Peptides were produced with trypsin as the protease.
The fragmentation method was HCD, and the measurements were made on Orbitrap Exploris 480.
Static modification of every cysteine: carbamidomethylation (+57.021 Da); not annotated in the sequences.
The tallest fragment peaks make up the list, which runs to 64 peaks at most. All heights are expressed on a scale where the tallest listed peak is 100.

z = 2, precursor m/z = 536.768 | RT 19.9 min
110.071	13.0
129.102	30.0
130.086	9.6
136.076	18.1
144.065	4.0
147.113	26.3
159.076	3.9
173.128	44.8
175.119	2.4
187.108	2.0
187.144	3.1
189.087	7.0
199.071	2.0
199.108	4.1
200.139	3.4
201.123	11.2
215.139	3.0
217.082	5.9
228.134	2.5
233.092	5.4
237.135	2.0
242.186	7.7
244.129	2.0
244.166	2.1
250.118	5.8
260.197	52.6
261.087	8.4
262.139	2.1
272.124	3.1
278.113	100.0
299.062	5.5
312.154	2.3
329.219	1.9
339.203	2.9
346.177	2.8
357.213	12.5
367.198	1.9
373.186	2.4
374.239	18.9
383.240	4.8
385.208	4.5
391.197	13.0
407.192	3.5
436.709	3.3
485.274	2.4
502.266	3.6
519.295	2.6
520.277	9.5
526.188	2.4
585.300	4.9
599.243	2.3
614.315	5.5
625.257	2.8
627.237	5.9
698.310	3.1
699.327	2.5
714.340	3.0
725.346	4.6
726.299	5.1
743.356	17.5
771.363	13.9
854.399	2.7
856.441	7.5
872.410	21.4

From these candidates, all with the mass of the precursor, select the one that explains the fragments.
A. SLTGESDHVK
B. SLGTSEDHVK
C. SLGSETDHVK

A.

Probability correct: 0.99
Matched peaks:
110.071: immonium H
129.102: y1-H2O
130.086: y1-NH3
147.113: y1
173.128: a2
201.123: b2
383.240: y3
436.709: y8(2+)
585.300: y5
714.340: y6
771.363: y7
854.399: y8-H2O
872.410: y8